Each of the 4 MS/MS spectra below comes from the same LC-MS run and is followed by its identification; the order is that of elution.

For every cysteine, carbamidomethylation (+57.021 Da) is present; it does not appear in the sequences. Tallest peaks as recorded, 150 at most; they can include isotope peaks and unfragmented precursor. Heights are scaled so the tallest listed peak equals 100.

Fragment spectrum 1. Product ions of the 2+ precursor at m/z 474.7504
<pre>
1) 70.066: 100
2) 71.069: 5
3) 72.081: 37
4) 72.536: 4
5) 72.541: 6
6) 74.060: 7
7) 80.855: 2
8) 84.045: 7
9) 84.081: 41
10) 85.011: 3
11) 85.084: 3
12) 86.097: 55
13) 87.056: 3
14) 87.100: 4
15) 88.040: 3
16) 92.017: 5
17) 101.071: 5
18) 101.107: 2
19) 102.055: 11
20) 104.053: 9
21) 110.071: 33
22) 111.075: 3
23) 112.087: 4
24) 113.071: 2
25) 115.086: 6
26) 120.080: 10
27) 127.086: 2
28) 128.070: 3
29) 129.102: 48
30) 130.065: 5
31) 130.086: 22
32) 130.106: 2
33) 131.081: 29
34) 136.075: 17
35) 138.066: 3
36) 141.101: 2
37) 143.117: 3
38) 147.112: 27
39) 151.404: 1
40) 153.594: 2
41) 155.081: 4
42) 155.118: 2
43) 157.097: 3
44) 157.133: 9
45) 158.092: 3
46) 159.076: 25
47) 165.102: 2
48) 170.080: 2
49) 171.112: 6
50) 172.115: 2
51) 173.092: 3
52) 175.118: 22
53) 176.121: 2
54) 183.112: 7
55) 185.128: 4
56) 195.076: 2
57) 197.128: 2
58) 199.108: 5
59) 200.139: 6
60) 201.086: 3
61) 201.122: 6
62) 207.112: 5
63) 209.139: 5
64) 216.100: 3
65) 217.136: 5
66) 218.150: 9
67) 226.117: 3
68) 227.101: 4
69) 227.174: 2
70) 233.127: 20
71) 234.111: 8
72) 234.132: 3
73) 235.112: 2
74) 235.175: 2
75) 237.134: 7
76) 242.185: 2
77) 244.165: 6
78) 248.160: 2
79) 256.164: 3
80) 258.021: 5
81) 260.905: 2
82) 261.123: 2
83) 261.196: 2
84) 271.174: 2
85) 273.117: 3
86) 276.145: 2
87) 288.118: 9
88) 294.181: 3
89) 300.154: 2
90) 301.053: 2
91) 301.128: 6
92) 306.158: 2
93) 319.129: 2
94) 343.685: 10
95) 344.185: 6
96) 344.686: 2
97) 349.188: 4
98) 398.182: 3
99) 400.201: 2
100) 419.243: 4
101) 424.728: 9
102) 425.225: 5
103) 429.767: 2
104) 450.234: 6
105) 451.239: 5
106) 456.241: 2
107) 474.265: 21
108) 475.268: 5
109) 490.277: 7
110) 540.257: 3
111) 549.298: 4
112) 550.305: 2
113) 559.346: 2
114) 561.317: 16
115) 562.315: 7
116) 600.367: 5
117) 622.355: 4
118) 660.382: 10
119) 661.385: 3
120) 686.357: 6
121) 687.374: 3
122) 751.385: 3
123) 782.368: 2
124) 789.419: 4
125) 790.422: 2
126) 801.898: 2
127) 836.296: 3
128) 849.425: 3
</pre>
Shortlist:
* SAEVAALMR via the M+1 peak (secure, 99%)
Elemental formula: C39H70N12O13S; Explained intensity: 30%
Labelled peaks: 72.081: imm. V, 84.045: imm. E-H2O, 86.097: imm. L/I, 87.100: imm. L/I+i, 102.055: imm. E, 104.053: imm. M, 112.087: imm. R-NH3, 131.081: a2, 158.092: y1-NH3, 159.076: b2, 175.118: y1, 176.121: y1+i, 237.134: y4-NH3(2+), 256.164: int(AAL), 288.118: b3, 300.154: int(AEV), 306.158: y2, 419.243: y3, 490.277: y4, 561.317: y5, 562.315: y5+i, 660.382: y6, 661.385: y6+i, 789.419: y7, 790.422: y7+i

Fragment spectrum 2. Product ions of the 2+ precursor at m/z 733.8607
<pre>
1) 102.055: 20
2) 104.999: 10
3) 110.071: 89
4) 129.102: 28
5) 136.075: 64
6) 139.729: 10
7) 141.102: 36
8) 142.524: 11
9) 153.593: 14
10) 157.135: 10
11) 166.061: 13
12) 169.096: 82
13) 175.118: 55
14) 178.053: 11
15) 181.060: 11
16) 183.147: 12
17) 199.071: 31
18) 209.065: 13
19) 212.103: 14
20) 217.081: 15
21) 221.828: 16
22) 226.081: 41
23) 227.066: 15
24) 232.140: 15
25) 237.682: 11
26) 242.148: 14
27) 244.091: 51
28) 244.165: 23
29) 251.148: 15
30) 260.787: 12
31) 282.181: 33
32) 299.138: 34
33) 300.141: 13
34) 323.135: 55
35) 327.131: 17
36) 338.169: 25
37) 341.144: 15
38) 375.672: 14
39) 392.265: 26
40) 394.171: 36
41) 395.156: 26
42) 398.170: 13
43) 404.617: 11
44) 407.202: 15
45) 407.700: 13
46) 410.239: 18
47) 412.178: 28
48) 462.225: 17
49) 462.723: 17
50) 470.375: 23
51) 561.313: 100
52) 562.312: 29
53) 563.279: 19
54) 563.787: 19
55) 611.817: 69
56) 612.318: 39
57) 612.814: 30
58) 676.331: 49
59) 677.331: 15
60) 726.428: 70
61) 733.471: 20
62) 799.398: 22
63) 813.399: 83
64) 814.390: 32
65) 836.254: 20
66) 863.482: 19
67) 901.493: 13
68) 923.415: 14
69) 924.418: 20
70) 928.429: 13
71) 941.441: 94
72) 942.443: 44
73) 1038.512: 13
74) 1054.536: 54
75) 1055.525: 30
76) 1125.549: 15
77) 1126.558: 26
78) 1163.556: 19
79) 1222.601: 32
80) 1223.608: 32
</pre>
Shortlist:
* ENPALQHDWSLR via the M+1 peak (secure, 99%)
Elemental formula: C64H96N20O20; Explained intensity: 58%
Labelled peaks: 102.055: a1, 110.071: imm. H, 141.102: int(PA-CO), 169.096: int(PA), 175.118: y1, 212.103: int(NP), 226.081: b2-H2O, 227.066: b2-NH3, 242.148: int(LQ), 244.091: b2, 282.181: int(PAL), 323.135: b3-H2O, 341.144: b3, 394.171: b4-H2O, 395.156: b4-NH3, 407.202: y6(2+), 407.700: y6(2+)+i, 410.239: int(PALQ), 412.178: b4, 462.225: y7-H2O(2+), 462.723: y7-H2O(2+)+i, 561.313: y4, 562.312: y4+i, 611.817: y10(2+), 612.318: y10(2+)+i, 612.814: y10(2+)+2i, 676.331: y5, 677.331: y5+i, 813.399: y6, 924.418: y7-NH3, 941.441: y7, 942.443: y7+i, 1054.536: y8

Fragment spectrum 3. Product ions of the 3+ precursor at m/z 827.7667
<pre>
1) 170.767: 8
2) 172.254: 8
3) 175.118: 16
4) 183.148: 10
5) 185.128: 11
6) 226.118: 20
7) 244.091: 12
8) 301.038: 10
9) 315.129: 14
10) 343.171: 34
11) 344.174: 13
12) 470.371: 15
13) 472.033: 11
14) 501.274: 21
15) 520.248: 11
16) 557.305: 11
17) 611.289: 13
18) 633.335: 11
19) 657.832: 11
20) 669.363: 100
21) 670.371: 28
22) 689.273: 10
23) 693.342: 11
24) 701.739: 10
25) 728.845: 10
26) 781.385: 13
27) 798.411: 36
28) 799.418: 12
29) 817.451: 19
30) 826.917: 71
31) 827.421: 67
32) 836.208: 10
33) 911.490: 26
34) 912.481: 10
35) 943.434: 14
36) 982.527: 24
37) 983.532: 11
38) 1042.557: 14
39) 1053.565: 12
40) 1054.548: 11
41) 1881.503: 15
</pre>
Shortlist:
* IAPLHGDLPQAAQDAAIEPAPAGTR via the M+1 peak (probable, 90%)
Elemental formula: C108H174N32O35; Explained intensity: 53%
Labelled peaks: 175.118: y1, 185.128: b2, 226.118: int(PQ), 244.091: int(QD), 315.129: int(AQD), 501.274: y5, 520.248: int(PLHGD), 557.305: b11(2+), 633.335: int(PLHGDL), 669.363: y7, 670.371: y7+i, 781.385: y8-NH3, 798.411: y8, 799.418: y8+i, 817.451: b8, 911.490: y9, 982.527: y10, 983.532: y10+i, 1042.557: b10, 1053.565: y11

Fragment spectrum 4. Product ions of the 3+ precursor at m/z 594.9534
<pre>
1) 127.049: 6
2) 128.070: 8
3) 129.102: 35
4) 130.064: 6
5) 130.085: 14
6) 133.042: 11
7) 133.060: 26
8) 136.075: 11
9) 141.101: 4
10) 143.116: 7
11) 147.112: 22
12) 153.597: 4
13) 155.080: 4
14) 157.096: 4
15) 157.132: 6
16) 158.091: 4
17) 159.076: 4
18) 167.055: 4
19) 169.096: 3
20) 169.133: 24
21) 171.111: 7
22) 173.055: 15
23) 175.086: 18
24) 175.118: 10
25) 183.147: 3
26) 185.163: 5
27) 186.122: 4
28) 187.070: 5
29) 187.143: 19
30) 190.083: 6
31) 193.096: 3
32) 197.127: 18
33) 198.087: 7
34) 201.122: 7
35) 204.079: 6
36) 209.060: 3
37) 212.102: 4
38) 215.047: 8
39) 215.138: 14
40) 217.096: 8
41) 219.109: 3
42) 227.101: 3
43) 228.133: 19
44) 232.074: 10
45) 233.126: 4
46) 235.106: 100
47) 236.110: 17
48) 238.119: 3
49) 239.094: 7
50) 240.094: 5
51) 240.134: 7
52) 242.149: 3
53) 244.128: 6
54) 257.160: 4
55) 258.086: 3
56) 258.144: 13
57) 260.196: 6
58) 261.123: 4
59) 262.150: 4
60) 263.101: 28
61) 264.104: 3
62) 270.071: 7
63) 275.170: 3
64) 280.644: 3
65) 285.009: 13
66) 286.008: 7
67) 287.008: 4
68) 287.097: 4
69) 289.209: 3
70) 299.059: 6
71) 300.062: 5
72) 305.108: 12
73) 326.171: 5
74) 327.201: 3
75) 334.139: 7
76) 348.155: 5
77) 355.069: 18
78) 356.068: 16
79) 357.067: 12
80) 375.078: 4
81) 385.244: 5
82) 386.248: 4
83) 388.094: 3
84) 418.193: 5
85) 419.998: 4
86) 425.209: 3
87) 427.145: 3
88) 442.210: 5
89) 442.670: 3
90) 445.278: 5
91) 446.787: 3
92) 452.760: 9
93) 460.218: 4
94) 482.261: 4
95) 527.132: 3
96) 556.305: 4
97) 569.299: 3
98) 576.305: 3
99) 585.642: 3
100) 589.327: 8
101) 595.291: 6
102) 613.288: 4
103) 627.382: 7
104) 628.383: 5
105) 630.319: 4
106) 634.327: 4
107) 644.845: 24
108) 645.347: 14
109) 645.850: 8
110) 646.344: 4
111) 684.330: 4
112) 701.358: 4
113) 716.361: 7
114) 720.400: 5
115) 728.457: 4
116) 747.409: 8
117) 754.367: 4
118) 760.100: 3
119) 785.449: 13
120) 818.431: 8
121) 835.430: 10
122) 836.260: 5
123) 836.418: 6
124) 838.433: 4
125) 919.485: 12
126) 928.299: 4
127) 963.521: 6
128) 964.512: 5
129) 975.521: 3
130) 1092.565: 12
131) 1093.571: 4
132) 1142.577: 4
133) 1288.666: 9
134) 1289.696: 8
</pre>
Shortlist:
* DFACPVEKDFQGLQK via the M+1 peak (secure, 99%)
Elemental formula: C79H120N20O25S; Explained intensity: 34%
Labelled peaks: 129.102: y1-H2O, 130.085: y1-NH3, 133.042: imm. C(cam), 147.112: y1, 235.106: a2, 236.110: a2+i, 257.160: y2-H2O, 258.144: y2-NH3, 263.101: b2, 264.104: b2+i, 275.170: y2, 326.171: int(PVE), 334.139: b3, 445.278: y4, 482.261: y8(2+), 556.305: y5-NH3, 644.845: y11(2+), 645.347: y11(2+)+i, 645.850: y11(2+)+2i, 716.361: int(PVEKDF), 720.400: y6, 835.430: y7, 963.521: y8, 1092.565: y9, 1093.571: y9+i

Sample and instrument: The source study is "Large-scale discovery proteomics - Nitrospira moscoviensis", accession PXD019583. Sample source (organism): Nitrospira moscoviensis. Deep discovery proteomics of the nitrite-oxidizing bacterium Nitrospira moscoviensis grown on nitrite in a membrane bioreactor, to confirm expression of a genome-scale metabolic model. A soluble/whole-cell protein digest was split into 8 high pH reversed-phase fractions, and a membrane protein fraction was digested with five protease schemes; each was injected in duplicate. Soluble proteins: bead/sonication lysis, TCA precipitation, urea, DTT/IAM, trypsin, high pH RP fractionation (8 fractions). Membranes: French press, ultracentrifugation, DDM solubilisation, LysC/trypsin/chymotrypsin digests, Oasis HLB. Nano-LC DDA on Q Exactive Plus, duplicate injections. Conditions of this sample: run type: fraction series; strain: M-1; genome: NZ_CP011801.1; material: cells; medium: NOB mineral salts medium with nitrite; setting: membrane bioreactor, steady state; extract: soluble protein fraction, high pH reversed-phase fractionated; fraction: high pH fraction 4. The protein sample was treated with trypsin for digestion.